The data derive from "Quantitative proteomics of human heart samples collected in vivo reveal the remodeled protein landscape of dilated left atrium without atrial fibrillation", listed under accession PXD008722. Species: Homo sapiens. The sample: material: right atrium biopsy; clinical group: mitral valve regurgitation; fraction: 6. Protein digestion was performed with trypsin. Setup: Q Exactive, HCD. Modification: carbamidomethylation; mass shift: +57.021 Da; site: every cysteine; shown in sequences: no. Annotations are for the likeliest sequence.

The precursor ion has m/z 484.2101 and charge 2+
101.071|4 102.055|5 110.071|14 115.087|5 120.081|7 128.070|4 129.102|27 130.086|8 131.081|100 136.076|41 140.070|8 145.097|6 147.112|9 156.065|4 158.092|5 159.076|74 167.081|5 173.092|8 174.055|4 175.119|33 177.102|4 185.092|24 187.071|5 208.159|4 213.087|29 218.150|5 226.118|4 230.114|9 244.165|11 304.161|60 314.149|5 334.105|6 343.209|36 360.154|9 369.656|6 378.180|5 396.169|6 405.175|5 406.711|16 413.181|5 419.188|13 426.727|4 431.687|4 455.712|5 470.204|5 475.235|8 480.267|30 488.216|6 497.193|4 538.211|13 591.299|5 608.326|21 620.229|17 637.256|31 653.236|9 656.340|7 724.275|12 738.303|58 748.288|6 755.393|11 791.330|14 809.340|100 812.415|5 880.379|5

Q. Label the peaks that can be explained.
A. y1 +R = 175.119, y2 +E = 304.161, y3 +D = 419.188, y4 +W(diox) = 637.256, y5 +T = 738.303, y5^2 = 369.656, y6 +A = 809.340, y6^2 = 405.175, y7 +A = 880.379, b2 +SA = 159.076, b3 +A = 230.114, y1-17 = 158.092, y4-17 = 620.229, y6-18 = 791.330, y6-18^2 = 396.169, y7-18^2 = 431.687, a2 = 131.081, int. AT-28 = 145.097, int. AT = 173.092, int. W(diox)D = 334.105, immonium E = 102.055

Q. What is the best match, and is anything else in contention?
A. SAATW(diox)DER
Estimated confidence: 90%
Other candidates: nothing close

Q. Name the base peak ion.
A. m/z 131.081 corresponds to a2, i.e. the first 2 residues (SA), charge 1+, minus CO.

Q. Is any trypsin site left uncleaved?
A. Missed sites: 0.

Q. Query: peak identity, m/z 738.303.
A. The ion at m/z 738.303 is y5, corresponding to the last 5 residues (TWDER), charge 1+.

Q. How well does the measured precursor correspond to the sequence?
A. Calc. m/z 484.2094, error +1.4 ppm.